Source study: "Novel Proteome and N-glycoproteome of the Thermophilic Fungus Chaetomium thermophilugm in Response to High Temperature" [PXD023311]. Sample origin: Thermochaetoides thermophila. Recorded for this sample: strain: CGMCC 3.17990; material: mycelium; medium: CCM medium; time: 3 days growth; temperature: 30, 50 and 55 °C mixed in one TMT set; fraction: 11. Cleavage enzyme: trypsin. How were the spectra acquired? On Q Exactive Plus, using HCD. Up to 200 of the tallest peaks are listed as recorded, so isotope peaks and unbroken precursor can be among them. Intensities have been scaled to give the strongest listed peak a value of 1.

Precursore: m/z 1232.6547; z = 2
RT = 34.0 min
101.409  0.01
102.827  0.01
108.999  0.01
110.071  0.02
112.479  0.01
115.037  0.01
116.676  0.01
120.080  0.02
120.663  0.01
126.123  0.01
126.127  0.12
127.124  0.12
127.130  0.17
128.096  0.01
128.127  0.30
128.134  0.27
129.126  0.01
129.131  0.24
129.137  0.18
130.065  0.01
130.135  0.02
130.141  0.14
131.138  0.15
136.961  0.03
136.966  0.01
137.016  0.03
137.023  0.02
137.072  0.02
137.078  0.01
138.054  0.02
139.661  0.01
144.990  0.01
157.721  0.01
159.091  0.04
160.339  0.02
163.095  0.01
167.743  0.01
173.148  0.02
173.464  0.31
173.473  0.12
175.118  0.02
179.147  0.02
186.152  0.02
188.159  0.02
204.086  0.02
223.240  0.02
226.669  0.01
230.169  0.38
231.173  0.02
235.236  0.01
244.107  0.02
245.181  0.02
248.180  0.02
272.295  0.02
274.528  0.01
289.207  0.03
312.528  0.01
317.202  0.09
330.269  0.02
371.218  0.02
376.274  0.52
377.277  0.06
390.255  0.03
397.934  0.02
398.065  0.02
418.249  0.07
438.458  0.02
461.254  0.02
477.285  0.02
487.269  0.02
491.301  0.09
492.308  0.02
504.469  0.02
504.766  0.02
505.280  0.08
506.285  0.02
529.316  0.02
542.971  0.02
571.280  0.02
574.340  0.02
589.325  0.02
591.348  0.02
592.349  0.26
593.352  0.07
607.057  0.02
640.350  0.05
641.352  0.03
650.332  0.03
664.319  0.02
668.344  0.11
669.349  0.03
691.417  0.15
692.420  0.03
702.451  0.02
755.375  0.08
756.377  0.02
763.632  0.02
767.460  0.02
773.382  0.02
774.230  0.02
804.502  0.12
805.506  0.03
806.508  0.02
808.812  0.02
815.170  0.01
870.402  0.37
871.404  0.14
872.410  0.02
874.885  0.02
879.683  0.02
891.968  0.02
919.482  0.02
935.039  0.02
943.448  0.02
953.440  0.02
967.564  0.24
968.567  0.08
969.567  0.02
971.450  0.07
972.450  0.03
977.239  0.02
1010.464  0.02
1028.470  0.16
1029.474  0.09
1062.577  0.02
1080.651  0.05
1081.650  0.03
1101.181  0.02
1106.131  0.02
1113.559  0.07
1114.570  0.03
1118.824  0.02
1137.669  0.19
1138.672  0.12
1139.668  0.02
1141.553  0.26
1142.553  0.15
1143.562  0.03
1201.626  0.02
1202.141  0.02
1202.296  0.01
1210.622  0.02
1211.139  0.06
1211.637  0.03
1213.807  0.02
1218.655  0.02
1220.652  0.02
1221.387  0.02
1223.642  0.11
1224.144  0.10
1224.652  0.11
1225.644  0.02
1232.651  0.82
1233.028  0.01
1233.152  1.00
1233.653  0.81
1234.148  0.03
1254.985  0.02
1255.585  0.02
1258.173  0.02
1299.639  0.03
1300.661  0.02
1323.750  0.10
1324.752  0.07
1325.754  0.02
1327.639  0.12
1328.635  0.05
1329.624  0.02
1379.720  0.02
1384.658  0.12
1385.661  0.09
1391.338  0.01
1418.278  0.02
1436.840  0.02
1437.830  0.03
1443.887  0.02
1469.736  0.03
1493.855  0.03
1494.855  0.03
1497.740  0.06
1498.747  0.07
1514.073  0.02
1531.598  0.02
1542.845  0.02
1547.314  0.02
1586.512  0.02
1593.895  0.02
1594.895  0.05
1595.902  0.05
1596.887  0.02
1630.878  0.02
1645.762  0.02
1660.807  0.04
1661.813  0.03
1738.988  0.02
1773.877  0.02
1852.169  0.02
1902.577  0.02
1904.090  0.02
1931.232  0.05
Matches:
#1 (tmt)-STSYSDTGLWGIYLVTDK(tmt)	firm, 99%
Elemental formula: C107[13C]8H176N22[15N]2O35; Calculated mass: 2463.2939 Da; Mass error: +0.4 ppm; Bond coverage: 17 of 17; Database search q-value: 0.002; From protein: mitochondrial processing peptidase (CTHT_0055060, G0SBW8); Position in protein: 378-395; Organism: Chaetomium thermophilum; Observed mass: 2463.295 Da
Fragment annotation: 126.123 [reporter]; 126.127 [reporter]; 127.124 [reporter]; 127.130 [reporter]; 128.127 [reporter]; 128.134 [reporter]; 129.126 [reporter]; 129.131 [reporter]; 129.137 [reporter]; 130.135 [reporter]; 130.141 [reporter]; 131.138 [reporter]; 159.091 [imm W]; 230.169 [tag ion]; 231.173 [tag ion M+1]; 244.107 [int WG]; 289.207 [a1]; 317.202 [b1]; 376.274 [y1]; 377.277 [y1 M+1]; 390.255 [a2]; 418.249 [b2]; 477.285 [a3]; 487.269 [b3-18]; 491.301 [y2]; 492.308 [y2 M+1]; 505.280 [b3]; 506.285 [b3 M+1]; 574.340 [y3-18]; 592.349 [y3]; 593.352 [y3 M+1]; 640.350 [a4]; 641.352 [a4 M+1]; 650.332 [b4-18]; 668.344 [b4]; 669.349 [b4 M+1]; 691.417 [y4]; 692.420 [y4 M+1]; 755.375 [b5]; 756.377 [b5 M+1]; 804.502 [y5]; 805.506 [y5 M+1]; 806.508 [y5 M+2]; 870.402 [b6]; 871.404 [b6 M+1]; 872.410 [b6 M+2]; 953.440 [b7-18]; 967.564 [y6]; 968.567 [y6 M+1]; 969.567 [y6 M+2]; 971.450 [b7]; 972.450 [b7 M+1]; 1010.464 [b8-18]; 1028.470 [b8]; 1029.474 [b8 M+1]; 1080.651 [y7]; 1081.650 [y7 M+1]; 1113.559 [a9]; 1114.570 [a9 M+1]; 1137.669 [y8]; 1138.672 [y8 M+1]; 1139.668 [y8 M+2]; 1141.553 [b9]; 1142.553 [b9 M+1]; 1143.562 [b9 M+2]; 1223.642 [prec-18(2+)]; 1224.144 [prec-18(2+) M+1]; 1224.652 [prec-18(2+) M+2]; 1232.651 [prec(2+)]; 1233.152 [prec(2+) M+1]; 1233.653 [prec(2+) M+2]; 1234.148 [prec(2+) M+3]; 1299.639 [a10]; 1323.750 [y9]; 1324.752 [y9 M+1]; 1325.754 [y9 M+2]; 1327.639 [b10]; 1328.635 [b10 M+1]; 1384.658 [b11]; 1385.661 [b11 M+1]; 1436.840 [y10]; 1469.736 [a12]; 1493.855 [y11]; 1494.855 [y11 M+1]; 1497.740 [b12]; 1498.747 [b12 M+1]; 1594.895 [y12]; 1595.902 [y12 M+1]; 1660.807 [b13]; 1661.813 [b13 M+1]; 1773.877 [b14]